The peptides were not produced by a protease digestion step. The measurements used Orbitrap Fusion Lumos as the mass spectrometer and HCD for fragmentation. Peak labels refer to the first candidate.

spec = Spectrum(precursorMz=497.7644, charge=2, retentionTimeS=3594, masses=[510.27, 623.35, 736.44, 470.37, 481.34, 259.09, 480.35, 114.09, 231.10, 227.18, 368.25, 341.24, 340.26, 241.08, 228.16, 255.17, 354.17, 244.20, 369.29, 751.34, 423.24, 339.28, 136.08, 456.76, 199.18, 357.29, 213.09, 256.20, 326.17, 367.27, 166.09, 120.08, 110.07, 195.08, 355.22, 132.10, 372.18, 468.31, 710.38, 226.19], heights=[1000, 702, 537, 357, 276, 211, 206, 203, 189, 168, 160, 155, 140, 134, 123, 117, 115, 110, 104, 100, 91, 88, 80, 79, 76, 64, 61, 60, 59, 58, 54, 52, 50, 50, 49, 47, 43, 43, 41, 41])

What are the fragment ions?
imm(F) = 120.08 | y1 = 166.09 | internal LL-CO = 199.18 | internal LL = 227.18 | a2 = 231.10 | b2-H2O = 241.08 | b2 = 259.09 | b3-H2O = 354.17 | b3 = 372.18 | y3 = 423.24 | y4 = 510.27 | y5 = 623.35 | b6-H2O = 710.38 | y6 = 736.44

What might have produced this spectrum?
EELLSRTF, probability 99%

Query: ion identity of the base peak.
Ion: y4. m/z: 510.27. Corresponds to the last 4 residues (SRTF), charge 1+.